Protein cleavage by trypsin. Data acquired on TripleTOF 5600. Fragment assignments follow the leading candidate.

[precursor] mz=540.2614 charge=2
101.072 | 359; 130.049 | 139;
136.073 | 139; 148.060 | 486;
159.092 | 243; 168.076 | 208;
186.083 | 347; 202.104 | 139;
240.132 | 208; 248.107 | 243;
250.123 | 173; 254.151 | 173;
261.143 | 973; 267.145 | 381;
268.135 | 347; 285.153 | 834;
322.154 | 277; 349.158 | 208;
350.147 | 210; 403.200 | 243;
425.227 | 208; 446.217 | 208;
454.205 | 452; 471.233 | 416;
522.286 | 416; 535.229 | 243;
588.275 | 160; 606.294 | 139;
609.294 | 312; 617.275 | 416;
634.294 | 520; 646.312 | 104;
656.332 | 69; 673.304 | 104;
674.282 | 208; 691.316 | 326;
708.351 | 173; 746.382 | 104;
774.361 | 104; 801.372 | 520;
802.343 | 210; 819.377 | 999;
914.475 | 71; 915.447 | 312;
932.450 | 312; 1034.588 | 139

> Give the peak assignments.
m/z 148.06: y1 +E
m/z 261.14: y2 +L
m/z 446.22: y4 +GQ
m/z 609.29: y5 +Y
m/z 186.08: b2 +QG
m/z 285.15: b3 +V
m/z 471.23: b4 +W
m/z 634.29: b5 +Y
m/z 691.32: b6 +G
m/z 819.38: b7 +Q
m/z 932.45: b8 +L
m/z 130.05: y1-H2O
m/z 168.08: b2-H2O
m/z 267.15: b3-H2O
m/z 454.21: b4-NH3
m/z 617.28: b5-NH3
m/z 673.30: b6-H2O
m/z 674.28: b6-NH3
m/z 801.37: b7-H2O
m/z 802.34: b7-NH3
m/z 101.07: a1
m/z 322.15: internal WY-CO
m/z 350.15: internal WY
m/z 535.23: internal WYGQ
m/z 136.07: imm(Y)
m/z 159.09: imm(W)

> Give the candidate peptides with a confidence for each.
1. QGVWYGQLE (85%)
2. QGVWYGQIE (15%)
These differ only by I and L, which have the same mass.

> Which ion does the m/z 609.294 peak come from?
The m/z 609.294 peak is y5, meaning the last 5 residues (YGQLE), charge 1+.